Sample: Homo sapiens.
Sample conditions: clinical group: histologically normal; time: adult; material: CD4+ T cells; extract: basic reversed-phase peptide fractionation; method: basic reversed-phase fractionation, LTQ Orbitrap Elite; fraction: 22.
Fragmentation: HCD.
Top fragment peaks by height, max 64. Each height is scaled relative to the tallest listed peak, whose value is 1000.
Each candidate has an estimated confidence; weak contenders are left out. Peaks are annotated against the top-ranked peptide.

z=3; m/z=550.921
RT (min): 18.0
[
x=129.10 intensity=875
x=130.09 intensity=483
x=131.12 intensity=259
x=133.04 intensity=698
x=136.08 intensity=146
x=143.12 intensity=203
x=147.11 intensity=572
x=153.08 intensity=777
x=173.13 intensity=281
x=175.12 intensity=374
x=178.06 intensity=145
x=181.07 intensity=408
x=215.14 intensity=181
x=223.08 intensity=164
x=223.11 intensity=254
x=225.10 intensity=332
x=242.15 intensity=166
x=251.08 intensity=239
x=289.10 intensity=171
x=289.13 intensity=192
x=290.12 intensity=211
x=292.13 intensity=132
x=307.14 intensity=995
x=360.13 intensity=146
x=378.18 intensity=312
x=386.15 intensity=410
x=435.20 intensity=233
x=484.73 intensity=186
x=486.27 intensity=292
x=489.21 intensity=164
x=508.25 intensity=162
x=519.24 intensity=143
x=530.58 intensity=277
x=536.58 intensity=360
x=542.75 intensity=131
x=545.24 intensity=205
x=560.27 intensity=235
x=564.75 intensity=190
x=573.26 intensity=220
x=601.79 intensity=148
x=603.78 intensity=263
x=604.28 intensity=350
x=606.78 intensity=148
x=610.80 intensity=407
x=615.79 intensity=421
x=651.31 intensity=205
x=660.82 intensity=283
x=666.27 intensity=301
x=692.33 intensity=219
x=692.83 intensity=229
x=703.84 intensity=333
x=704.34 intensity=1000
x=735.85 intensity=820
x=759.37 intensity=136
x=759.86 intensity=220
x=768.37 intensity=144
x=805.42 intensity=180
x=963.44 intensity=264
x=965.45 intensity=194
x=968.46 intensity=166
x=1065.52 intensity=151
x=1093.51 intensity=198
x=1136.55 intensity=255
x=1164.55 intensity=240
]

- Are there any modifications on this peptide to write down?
  Yes: carbamylation on the N-terminus, carbamidomethylation on C9 and carbamidomethylation on C12.

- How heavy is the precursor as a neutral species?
  Neutral mass: 1649.741 Da; formula: (m/z − 1.00728) × 3.

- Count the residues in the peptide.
  13 amino acid residues.

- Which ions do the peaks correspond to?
  y_1-H2O (129.10), y_1-NH3 (130.09), C(cam) immonium (133.04), Y immonium (136.08), y_1 (147.11), a_1 (153.08), b_1 (181.07), y_2-H2O (289.13), y_2-NH3 (290.12), y_2 (307.14), int(C[Carbamidomethyl]QA) (360.13), y_3 (378.18), b_7-NH3++ (435.20), b_8-NH3++ (484.73), y_4-NH3 (489.21), int(SYTR) (508.25), precursor-NH3+++ (545.24), y_9++ (560.27), b_9-NH3++ (564.75), b_9++ (573.26), y_10-H2O++ (601.79), y_10++ (610.80), y_5 (666.27), y_11++ (692.33), y_11++ M+1 (692.83), y_12++ (735.85), y_8 (963.44), b_8-NH3 (968.46)

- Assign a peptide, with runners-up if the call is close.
  [Carbamyl]-HSYTRPTVC[Carbamidomethyl]QAC[Carbamidomethyl]K (0.99)

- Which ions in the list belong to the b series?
  b1 and b9.

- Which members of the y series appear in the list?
  y1, y2, y3, y5, y8, y9, y10, y11 and y12.